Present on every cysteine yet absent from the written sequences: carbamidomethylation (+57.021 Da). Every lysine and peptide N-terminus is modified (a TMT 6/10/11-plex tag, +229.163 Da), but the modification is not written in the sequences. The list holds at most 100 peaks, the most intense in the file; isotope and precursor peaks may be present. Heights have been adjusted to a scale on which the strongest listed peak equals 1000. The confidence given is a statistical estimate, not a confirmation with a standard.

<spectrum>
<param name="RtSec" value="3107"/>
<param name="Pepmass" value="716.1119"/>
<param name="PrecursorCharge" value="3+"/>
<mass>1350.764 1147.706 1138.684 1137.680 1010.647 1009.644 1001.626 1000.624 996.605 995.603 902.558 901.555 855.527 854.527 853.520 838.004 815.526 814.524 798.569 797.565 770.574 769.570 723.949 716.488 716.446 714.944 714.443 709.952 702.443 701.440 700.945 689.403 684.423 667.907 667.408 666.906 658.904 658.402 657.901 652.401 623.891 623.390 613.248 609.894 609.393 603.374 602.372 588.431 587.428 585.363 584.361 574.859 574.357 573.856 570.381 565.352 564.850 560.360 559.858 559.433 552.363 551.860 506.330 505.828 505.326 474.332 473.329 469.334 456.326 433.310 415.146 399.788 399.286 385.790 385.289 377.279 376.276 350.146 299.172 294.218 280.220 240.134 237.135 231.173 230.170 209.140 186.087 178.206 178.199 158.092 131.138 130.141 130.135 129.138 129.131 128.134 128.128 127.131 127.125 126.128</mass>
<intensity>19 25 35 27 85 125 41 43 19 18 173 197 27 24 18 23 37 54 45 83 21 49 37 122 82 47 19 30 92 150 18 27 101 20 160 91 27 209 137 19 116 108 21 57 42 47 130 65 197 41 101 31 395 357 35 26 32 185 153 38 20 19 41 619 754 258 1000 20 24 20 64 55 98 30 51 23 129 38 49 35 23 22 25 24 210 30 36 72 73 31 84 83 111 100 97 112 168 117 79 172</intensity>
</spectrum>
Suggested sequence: KPLPDHVSIVEPK, firm
Mods: only the fixed ones; Molecular formula: C91[13C]12H171N20[15N]3O25; Precursor mass error: +0.4 ppm; Matched intensity: 81%; Residues whose order the peaks leave open: P2-L3, P4-D5
Fragment annotation: [(376.276, "y1 +K"), (473.329, "y2 +P"), (602.372, "y3 +E"), (701.440, "y4 +V"), (814.524, "y5 +I"), (901.555, "y6 +S"), (1000.624, "y7 +V"), (1137.680, "y8 +H"), (587.428, "b1 +K"), (294.218, "b1++"), (797.565, "b3 +PL"), (399.286, "b3++"), (1009.644, "b5 +PD"), (505.326, "b5++"), (573.856, "b6++ +H"), (623.390, "b7++ +V"), (666.906, "b8++ +S"), (584.361, "y3-H2O"), (564.850, "b6-H2O++"), (657.901, "b8-H2O++"), (714.443, "b9-H2O++"), (559.433, "a1"), (769.570, "a3"), (209.140, "int HV-CO"), (237.135, "int HV"), (350.146, "int PDH"), (230.170, "whole tag"), (126.128, "reporter"), (127.125, "reporter"), (127.131, "reporter"), (128.128, "reporter"), (128.134, "reporter"), (129.131, "reporter"), (129.138, "reporter"), (130.135, "reporter"), (130.141, "reporter"), (131.138, "reporter"), (231.173, "whole tag M+1"), (377.279, "y1 M+1"), (399.788, "b3++ M+1"), (474.332, "y2 M+1"), (505.828, "b5++ M+1"), (506.330, "b5++ M+2"), (565.352, "b6-H2O++ M+1"), (574.357, "b6++ M+1"), (574.859, "b6++ M+2"), (585.363, "y3-H2O M+1"), (588.431, "b1 M+1"), (603.374, "y3 M+1"), (623.891, "b7++ M+1"), (658.402, "b8-H2O++ M+1"), (658.904, "b8-H2O++ M+2"), (702.443, "y4 M+1"), (770.574, "a3 M+1"), (798.569, "b3 M+1"), (815.526, "y5 M+1"), (902.558, "y6 M+1"), (1001.626, "y7 M+1"), (1010.647, "b5 M+1"), (1138.684, "y8 M+1")]

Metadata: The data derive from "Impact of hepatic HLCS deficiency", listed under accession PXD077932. Origin (species): Mus musculus. Sample conditions: run type: fraction series; material: liver; genotype: Hlcs floxed; time: 24 h fasted; tmt mix: eGFP-injected control and iCre-injected Hlcs liver knockout; fraction: 10. Protein cleavage by trypsin. MS2 spectra: HCD, acquired on Orbitrap Fusion Lumos.